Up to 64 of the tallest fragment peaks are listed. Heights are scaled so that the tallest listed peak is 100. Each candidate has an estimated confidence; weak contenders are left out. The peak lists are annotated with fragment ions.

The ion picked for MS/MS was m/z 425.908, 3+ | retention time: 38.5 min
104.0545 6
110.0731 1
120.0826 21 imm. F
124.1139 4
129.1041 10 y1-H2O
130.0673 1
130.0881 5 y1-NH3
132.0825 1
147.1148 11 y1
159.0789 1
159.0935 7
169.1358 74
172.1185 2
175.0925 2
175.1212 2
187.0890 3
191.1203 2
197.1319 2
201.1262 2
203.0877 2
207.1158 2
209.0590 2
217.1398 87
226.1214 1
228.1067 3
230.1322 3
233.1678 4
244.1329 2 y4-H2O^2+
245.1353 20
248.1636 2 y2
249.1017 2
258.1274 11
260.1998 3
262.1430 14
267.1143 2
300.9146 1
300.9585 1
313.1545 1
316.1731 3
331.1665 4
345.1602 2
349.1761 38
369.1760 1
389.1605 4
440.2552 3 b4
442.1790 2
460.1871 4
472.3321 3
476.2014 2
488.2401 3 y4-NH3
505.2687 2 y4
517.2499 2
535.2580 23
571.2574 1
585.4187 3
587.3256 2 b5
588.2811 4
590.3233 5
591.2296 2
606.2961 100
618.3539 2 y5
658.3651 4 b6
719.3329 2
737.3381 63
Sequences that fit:
* KPDVFAIQETK 90%
Bonds covered: 6 of 10 | Stretches of unproven order: K1-V4, Q8-E9
Another precursor seems to contribute: IMAWSDK (2+, m/z 425.72): 245.1353 is b2, 262.1430 is y2, 316.1731 is b3, 349.1761 is y3, 535.2580 is y4, 606.2961 is y5, 737.3381 is y6

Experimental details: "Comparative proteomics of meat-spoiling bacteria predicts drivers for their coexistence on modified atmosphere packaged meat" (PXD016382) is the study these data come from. Conditions of this sample: material: bacterial cells; medium: meat simulation medium; time: exponential growth phase. enzyme=trypsin. These are HCD spectra acquired on Q Exactive HF-X.